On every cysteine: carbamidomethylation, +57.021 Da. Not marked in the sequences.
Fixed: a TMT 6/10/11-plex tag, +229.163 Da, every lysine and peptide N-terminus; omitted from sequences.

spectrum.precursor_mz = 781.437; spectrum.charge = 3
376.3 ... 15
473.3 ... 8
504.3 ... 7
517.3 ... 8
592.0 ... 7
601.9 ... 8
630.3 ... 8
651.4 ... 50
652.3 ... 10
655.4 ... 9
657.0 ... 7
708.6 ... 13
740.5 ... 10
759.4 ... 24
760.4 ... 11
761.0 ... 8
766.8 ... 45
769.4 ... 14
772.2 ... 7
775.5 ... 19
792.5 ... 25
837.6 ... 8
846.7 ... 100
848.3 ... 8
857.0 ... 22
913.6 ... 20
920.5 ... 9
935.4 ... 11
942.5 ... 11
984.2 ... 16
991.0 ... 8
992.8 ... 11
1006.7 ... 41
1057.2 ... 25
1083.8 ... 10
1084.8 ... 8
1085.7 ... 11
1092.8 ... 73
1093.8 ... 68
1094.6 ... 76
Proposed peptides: {"TWIEGLTGLSIGPDFQK with a sodium ion in place of a proton (+21.982 Da); the site is not settled": "90%"}
Source protein: Calponin-2 (CNN2, Q99439); Residues: 36-52
Annotation:
376.3 ... 15 y1
473.3 ... 8 none
504.3 ... 7 y2
517.3 ... 8 b2
592.0 ... 7 b9-H2O²⁺
601.9 ... 8 none
630.3 ... 8 b3
651.4 ... 50 y3
652.3 ... 10 y3 13C
655.4 ... 9 none
657.0 ... 7 y10²⁺
708.6 ... 13 none
740.5 ... 10 none
759.4 ... 24 b4
760.4 ... 11 b4 13C
761.0 ... 8 none
766.8 ... 45 none
769.4 ... 14 none
772.2 ... 7 none
775.5 ... 19 precursor-H2O³⁺
792.5 ... 25 y13²⁺
837.6 ... 8 b14-H2O²⁺
846.7 ... 100 b14²⁺
848.3 ... 8 none
857.0 ... 22 y14²⁺
913.6 ... 20 y15²⁺
920.5 ... 9 none
935.4 ... 11 none
942.5 ... 11 y6
984.2 ... 16 b16²⁺
991.0 ... 8 none
992.8 ... 11 none
1006.7 ... 41 y16²⁺
1057.2 ... 25 none
1083.8 ... 10 none
1084.8 ... 8 none
1085.7 ... 11 none
1092.8 ... 73 none
1093.8 ... 68 none
1094.6 ... 76 none

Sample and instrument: Material from Homo sapiens was analysed. Sample details: material: formalin-fixed paraffin-embedded tumour tissue; clinical group: soft tissue sarcoma; mixed: 10 sarcoma patient samples plus pooled reference; fraction: high-pH fraction 04. Proteolytic enzyme: trypsin. Mass spectrometer Orbitrap Fusion Lumos, fragmentation CID. Low-resolution MS/MS; allow 0.5 m/z on fragment masses.